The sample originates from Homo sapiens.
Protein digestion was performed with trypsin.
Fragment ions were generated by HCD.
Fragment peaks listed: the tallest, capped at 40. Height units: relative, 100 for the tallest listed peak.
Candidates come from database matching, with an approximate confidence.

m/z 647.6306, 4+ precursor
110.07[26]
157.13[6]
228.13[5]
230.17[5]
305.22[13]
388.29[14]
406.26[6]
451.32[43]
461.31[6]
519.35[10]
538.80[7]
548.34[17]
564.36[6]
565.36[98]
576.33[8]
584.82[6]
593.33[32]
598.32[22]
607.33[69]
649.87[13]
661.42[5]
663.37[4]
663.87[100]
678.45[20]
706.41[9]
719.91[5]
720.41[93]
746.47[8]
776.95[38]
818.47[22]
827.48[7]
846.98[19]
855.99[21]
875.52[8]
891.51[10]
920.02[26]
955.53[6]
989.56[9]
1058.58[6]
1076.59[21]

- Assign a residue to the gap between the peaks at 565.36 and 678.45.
  The step is 113.09; leucine or isoleucine (L/I) has residue mass 113.08 and matches it.

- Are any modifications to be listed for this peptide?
  Yes. The peptide carries the following: a TMTpro tag on the N-terminus and a TMTpro tag on K19.

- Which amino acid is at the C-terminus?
  K, that is, lysine.

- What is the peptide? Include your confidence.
  [TMTpro]-TIQVENSHLILTGAGALNK[TMTpro]
Confidence: 0.99

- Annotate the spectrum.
  110.07 imm. H, 228.13 internal QV, 305.22 intact tag, 406.26 b1, 451.32 y1, 519.35 b2, 548.34 y2-NH3, 565.36 y2, 598.32 b8-H2O^2, 607.33 b8^2, 661.42 y3-NH3, 663.87 b9^2, 678.45 y3, 720.41 b10^2, 746.47 b4, 776.95 b11^2, 818.47 b12-H2O^2, 827.48 b12^2, 846.98 b13-H2O^2, 855.99 b13^2, 875.52 b5, 891.51 b14^2, 920.02 b15^2, 955.53 b16^2, 989.56 b6, 1058.58 b7-H2O, 1076.59 b7

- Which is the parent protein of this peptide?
  Acetyl-CoA carboxylase 1 (ACACA, Q13085), residues 1838 to 1856.

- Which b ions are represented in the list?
  b1, b2, b4, b5, b6, b7, b8, b9, b10, b11, b12, b13, b14, b15 and b16.